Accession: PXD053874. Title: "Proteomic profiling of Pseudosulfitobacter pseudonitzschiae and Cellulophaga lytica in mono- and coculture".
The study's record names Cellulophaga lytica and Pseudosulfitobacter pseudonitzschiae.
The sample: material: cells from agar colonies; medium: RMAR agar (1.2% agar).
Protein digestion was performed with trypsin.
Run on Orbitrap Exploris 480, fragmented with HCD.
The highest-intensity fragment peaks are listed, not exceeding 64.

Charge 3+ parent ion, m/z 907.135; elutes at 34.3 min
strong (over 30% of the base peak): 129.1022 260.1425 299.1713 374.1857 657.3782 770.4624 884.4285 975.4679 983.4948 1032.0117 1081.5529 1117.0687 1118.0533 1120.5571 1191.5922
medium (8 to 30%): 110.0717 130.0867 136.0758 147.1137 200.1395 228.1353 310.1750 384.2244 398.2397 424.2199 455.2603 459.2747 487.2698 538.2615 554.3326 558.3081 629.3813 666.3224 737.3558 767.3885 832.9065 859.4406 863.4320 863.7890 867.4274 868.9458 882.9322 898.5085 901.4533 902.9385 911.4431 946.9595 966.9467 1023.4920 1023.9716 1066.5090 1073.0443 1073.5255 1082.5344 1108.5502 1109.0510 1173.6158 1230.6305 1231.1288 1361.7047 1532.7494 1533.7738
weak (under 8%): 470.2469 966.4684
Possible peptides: {"MKNIAVIGAGTMGNGIAHVFAQNNYK": "99%"}
Modified residues: none
Share of listed intensity explained: 85%
Bonds covered: 21 of 25
From protein: 3-hydroxybutyryl-CoA dehydrogenase (Celly_3277, F0RF77)
Species: Cellulophaga lytica
Observed mass: 2718.383 Da
Annotation: 110.0717 immonium H; 129.1022 y(1)-H2O; 130.0867 y(1)-NH3; 136.0758 immonium Y; 147.1137 y(1); 200.1395 internal-NI-CO; 228.1353 internal-NI; 260.1425 b(2); 299.1713 internal-NIA; 310.1750 y(2); 374.1857 b(3); 398.2397 internal-NIAV; 424.2199 y(3); 459.2747 a(4); 470.2469 b(4)-NH3; 487.2698 b(4); 538.2615 y(4); 558.3081 b(5); 629.3813 a(6); 657.3782 b(6); 666.3224 y(5); 737.3558 y(6); 770.4624 b(7); 868.9458 b(18)^2; 882.9322 y(16)^2; 884.4285 y(7); 898.5085 b(9); 901.4533 precursor-NH3^3; 902.9385 y(17)-NH3^2; 911.4431 y(17)^2; 946.9595 y(18)^2; 966.4684 y(8)-NH3; 966.9467 y(19)-NH3^2; 975.4679 y(19)^2; 983.4948 y(8); 1023.4920 y(20)-NH3^2; 1032.0117 y(20)^2; 1073.0443 y(21)-NH3^2; 1081.5529 y(21)^2; 1108.5502 y(22)-NH3^2; 1109.0510 y(22)-NH3^2+i; 1117.0687 y(22)^2; 1120.5571 y(9); 1173.6158 y(23)^2; 1191.5922 y(10); 1230.6305 y(24)^2; 1231.1288 y(24)^2+i; 1361.7047 y(12); 1532.7494 y(14)